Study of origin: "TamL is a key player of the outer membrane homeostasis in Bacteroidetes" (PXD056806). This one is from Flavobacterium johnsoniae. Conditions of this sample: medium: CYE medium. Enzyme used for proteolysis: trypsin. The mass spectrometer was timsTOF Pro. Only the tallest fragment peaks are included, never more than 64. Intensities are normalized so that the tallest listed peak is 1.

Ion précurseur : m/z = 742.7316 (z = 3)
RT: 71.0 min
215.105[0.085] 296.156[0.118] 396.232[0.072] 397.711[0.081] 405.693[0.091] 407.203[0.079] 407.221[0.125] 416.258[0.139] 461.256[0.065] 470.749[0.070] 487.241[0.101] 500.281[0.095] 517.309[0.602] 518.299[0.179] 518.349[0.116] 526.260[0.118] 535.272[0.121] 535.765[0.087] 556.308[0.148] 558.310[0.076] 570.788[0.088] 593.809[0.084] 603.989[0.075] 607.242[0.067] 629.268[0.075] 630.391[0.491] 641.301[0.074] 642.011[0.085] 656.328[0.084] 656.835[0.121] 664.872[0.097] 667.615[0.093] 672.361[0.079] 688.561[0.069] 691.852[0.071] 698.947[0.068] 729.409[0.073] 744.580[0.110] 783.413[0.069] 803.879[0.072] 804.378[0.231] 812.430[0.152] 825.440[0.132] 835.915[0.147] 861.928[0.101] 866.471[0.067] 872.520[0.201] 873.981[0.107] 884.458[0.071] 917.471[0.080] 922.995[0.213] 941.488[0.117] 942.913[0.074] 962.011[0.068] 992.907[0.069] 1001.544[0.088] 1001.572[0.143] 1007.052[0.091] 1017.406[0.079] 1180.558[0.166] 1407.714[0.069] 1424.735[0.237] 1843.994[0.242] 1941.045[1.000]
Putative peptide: DVAPPPPPAGPTQEELLTQIR [confident]
Mods: none; Explained intensity: 41%; Protein match: Large-conductance mechanosensitive channel (mscL, A5FKC3); Measured neutral mass: 2225.173 Da
Fragment ions: 416.258 (y3 +QIR), 517.309 (y4 +T), 630.391 (y5 +L), 872.520 (y7 +EL), 1001.572 (y8 +E), 825.440 (y15(2+)), 873.981 (y16(2+) +P), 1843.994 (y17 +P), 1941.045 (y18 +P), 215.105 (b2 +DV), 500.281 (y4-NH3), 556.308 (y9-H2O(2+)), 962.011 (y18-H2O(2+)), 656.328 (b7-H2O)